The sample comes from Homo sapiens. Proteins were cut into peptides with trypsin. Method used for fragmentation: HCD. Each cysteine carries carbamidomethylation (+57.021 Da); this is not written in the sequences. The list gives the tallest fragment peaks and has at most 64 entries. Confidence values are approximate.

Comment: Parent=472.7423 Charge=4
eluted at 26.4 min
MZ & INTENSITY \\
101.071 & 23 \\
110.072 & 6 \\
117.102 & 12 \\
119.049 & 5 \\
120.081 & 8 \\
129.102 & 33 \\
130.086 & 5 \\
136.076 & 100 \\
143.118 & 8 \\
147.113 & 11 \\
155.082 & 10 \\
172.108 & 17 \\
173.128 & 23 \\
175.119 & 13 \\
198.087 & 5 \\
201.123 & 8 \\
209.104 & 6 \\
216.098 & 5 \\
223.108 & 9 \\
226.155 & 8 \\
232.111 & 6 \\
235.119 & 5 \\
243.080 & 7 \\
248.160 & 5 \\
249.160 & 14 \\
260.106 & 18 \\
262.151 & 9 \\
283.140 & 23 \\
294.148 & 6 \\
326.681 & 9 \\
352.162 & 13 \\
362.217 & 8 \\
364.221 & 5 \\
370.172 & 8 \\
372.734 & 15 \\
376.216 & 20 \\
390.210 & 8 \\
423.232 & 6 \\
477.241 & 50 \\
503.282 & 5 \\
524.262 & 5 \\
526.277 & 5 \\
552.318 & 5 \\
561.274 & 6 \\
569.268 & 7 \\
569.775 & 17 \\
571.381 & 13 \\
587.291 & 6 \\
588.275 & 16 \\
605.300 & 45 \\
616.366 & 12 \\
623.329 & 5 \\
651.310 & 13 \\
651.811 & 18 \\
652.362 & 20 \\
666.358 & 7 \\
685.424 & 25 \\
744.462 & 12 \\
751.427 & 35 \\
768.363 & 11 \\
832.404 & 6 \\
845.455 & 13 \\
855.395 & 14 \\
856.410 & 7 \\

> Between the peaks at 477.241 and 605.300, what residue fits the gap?
The spacing of 128.059 matches glutamine (Q), whose residue mass is 128.059.

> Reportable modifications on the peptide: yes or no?
Modifications to report: none.

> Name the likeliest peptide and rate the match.
KPHAFAVPGQSYQSQSR
Confidence: very strong, 99%
Lower-ranked matches: none found

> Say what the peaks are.
* 101.071 = imm(Q)
* 110.072 = imm(H)
* 120.081 = imm(F)
* 136.076 = imm(Y)
* 155.082 = PG internal
* 175.119 = y1
* 198.087 = QS-H2O internal
* 209.104 = HA internal
* 216.098 = QS internal
* 226.155 = b2
* 235.119 = PH internal
* 262.151 = y2
* 283.140 = PGQ internal
* 294.148 = y5-H2O²⁺
* 326.681 = b6²⁺
* 370.172 = PGQS internal
* 376.216 = b7²⁺
* 390.210 = y3
* 477.241 = y4
* 524.262 = PHAFA internal
* 569.268 = y10²⁺
* 587.291 = y16³⁺
* 588.275 = y5-NH3
* 605.300 = y5
* 623.329 = PHAFAV internal
* 652.362 = b6
* 751.427 = b7
* 768.363 = y6
* 855.395 = y7

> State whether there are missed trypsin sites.
No, none.